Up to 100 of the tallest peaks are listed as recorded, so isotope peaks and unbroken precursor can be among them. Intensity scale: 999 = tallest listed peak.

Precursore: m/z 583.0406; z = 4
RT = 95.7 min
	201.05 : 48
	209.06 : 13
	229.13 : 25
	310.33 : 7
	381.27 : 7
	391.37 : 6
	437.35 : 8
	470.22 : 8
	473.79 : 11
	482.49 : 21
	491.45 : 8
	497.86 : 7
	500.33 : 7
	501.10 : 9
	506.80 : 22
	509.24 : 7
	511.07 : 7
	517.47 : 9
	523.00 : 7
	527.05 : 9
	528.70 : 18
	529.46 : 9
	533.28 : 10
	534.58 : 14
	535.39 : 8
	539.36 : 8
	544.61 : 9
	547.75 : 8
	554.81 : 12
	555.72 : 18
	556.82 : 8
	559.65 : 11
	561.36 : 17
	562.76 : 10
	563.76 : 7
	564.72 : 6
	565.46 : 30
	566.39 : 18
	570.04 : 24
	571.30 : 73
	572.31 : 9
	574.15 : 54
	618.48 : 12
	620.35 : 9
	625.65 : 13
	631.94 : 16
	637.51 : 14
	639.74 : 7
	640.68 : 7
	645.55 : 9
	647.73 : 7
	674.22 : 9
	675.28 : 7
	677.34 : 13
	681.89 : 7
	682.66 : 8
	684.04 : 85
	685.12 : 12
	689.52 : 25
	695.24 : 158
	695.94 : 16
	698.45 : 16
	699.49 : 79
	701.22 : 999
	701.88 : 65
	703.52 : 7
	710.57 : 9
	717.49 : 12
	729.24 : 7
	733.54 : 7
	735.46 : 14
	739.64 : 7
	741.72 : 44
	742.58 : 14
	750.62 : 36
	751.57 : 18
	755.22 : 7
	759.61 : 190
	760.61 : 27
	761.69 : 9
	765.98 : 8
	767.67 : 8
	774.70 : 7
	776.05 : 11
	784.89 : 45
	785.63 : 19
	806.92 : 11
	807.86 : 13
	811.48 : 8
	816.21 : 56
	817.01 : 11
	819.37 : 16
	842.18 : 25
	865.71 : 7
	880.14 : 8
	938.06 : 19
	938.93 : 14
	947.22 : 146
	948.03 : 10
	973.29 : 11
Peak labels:
m/z 571.30: y(5)
m/z 699.49: y(6) +Q
m/z 684.04: y(11)^2
m/z 741.72: y(12)^2 +D
m/z 784.89: y(13)^2 +S
m/z 842.18: y(14)^2 +N
m/z 947.22: y(16)^2 +PI
m/z 701.22: y(18)^3 +AH
m/z 229.13: b(2) +DI
m/z 482.49: b(9)^2
m/z 759.61: b(13)^2
m/z 506.80: b(13)^3
m/z 816.21: b(14)^2 +I
m/z 201.05: a(2)
m/z 695.24: b(12)^2 or y(18)-H2O^3
m/z 572.31: y(5) iso1
Best hit: DIAHPINSDMR(+10.01)QEIQDAVMK(+8.01)
Estimated probability: 99%
Modifications: a heavy SILAC label on R11 and a heavy SILAC label on K20 | Molecular formula: C84[13C]12H159N23[15N]6O33S2 | Calculated mass: 2328.1321 Da | Matched intensity: 66% | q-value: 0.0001 | Taxon: Staphylococcus aureus | Residues whose order the peaks leave open: D1-I2, A3-H4, P5-I6, M10-E13, D16-K20

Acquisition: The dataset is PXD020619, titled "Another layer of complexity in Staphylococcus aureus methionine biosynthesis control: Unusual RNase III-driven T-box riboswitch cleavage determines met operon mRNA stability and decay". Taxon: Staphylococcus aureus subsp. aureus str. Newman. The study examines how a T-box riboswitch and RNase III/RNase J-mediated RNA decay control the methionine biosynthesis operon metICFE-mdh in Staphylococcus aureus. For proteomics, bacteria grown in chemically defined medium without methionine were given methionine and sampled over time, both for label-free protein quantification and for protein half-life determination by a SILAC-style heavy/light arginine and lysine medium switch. The digest was prepared with trypsin. Note that fragmentation was by CID. Low-resolution MS/MS; allow 0.5 m/z on fragment masses.